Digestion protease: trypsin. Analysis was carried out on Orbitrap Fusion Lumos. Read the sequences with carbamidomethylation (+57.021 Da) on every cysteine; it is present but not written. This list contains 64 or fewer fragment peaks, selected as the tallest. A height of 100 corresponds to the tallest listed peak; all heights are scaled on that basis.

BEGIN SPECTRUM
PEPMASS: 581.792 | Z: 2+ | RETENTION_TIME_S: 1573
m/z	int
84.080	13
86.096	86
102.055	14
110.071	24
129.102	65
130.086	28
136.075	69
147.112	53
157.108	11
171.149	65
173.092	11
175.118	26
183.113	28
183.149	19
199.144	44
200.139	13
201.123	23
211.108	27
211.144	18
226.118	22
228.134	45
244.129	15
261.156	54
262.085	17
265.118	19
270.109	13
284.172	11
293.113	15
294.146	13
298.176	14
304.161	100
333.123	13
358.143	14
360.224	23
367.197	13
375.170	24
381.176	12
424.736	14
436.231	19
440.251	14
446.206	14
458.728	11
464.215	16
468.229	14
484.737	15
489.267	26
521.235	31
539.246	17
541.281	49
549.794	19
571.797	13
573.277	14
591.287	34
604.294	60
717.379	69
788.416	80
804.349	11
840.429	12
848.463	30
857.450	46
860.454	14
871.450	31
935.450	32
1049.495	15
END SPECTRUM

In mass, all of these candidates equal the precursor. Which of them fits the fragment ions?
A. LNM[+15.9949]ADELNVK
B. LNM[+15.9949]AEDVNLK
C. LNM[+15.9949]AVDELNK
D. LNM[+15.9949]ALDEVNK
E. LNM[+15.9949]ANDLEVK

Which one? D, LNM[+15.9949]ALDEVNK. Matched b and y ions stand at 10 for A, 9 for B, 10 for C, 13 for D and 9 for E.

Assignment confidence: 99%
Peak assignments:
- imm K-17, 84.080
- imm L/I, 86.096
- imm E, 102.055
- y1-18, 129.102
- y1-17, 130.086
- y1, 147.112
- a2, 200.139
- b2-17, 211.108
- b2, 228.134
- y2-17, 244.129
- y2, 261.156
- NM[+15.9949] internal, 262.085
- NM[+15.9949]A internal, 333.123
- b3-17, 358.143
- y3, 360.224
- b3, 375.170
- y8-64^2+, 436.231
- b4, 446.206
- y8^2+, 468.229
- y4, 489.267
- b5-18, 541.281
- precursor-64^2+, 549.794
- precursor-17^2+, 573.277
- y5, 604.294
- y6, 717.379
- y7, 788.416
- y8-64, 871.450
- y8, 935.450
- y9, 1049.495